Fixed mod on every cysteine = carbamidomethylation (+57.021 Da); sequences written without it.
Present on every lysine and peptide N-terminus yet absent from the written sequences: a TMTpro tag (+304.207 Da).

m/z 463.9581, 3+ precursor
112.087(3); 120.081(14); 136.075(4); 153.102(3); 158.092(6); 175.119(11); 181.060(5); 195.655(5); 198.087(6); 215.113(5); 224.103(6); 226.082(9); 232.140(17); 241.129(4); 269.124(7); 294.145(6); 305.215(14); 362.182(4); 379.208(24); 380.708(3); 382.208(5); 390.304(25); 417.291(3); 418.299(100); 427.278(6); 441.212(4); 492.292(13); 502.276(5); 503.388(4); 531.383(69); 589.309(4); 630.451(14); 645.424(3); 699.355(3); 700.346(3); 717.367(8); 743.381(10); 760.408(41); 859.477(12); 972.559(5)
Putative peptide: ILVAT(-18.01)NLFGR, probability 0.90
Modified residues: dehydration on T5; Mass error: +4.3 ppm; Bonds covered: 7 of 9; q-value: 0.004; Residues the ladder does not order: A4-N6
Peak assignments:
m/z 418.299: b1
m/z 531.383: b2
m/z 760.408: y7
m/z 390.304: a1
m/z 379.208: y3
m/z 232.140: y2
m/z 120.081: Imm-F
m/z 630.451: b3
m/z 305.215: intact tag
m/z 492.292: y4
m/z 859.477: y8
m/z 175.119: y1
m/z 743.381: y7-NH3
m/z 269.124: int AT(-18.01)N
m/z 158.092: y1-NH3
m/z 198.087: int T(-18.01)N
m/z 382.208: int AT(-18.01)NL
m/z 215.113: y2-NH3
m/z 972.559: y9
m/z 503.388: a2
m/z 362.182: y3-NH3
m/z 589.309: y5-NH3
m/z 112.087: Imm-R-NH3
m/z 380.708: y7++

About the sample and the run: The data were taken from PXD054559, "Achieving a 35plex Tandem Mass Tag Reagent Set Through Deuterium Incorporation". organism=Homo sapiens. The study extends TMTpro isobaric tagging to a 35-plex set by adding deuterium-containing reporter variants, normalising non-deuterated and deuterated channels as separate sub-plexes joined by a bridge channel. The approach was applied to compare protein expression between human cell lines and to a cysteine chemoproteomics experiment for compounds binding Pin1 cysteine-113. Conditions of this sample: material: cells. Proteins were cut into peptides with trypsin. Fragmentation type: HCD.